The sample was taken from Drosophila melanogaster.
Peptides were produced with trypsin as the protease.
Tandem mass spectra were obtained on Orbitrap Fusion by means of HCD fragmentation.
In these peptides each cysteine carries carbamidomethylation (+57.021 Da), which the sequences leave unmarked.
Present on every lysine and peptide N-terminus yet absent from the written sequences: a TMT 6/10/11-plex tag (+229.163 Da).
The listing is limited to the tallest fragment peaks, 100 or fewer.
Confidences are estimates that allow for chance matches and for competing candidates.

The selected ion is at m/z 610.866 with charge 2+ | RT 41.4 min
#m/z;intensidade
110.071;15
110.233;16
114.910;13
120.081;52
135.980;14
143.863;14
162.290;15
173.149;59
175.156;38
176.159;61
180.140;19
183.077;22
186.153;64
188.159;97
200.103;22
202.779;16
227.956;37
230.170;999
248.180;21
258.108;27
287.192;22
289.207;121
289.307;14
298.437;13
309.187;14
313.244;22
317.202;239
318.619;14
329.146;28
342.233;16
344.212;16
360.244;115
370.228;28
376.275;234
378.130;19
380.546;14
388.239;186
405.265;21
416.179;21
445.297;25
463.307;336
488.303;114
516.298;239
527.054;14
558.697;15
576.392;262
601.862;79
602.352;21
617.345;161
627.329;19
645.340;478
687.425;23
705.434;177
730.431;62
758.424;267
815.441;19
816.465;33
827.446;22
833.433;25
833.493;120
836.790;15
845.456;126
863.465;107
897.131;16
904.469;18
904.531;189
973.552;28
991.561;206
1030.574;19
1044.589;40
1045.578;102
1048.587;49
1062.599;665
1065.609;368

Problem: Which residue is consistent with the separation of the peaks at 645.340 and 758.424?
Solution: With a residue mass of 113.084, leucine or isoleucine (L/I) matches the gap of 113.084.

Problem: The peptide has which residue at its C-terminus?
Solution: Lysine, i.e. K.

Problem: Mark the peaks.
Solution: 376.275 -> y1 +K, 463.307 -> y2 +S, 576.392 -> y3 +L, 705.434 -> y4 +E, 833.493 -> y5 +Q, 904.531 -> y6 +A, 317.202 -> b1 +S, 388.239 -> b2 +A, 516.298 -> b3 +Q, 645.340 -> b4 +E, 758.424 -> b5 +L, 845.456 -> b6 +S, 445.297 -> y2-18, 687.425 -> y4-18, 344.212 -> y4-18^2, 816.465 -> y5-17, 370.228 -> b2-18, 627.329 -> b4-18, 827.446 -> b6-18, 289.207 -> a1, 360.244 -> a2, 488.303 -> a3, 617.345 -> a4, 730.431 -> a5, 601.862 -> parent-18^2, 602.352 -> parent-17^2, 200.103 -> internal-AQ, 258.108 -> internal-QE, 329.146 -> internal-AQE, 230.170 -> intact tag

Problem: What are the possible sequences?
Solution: SAQELSK
Confidence: high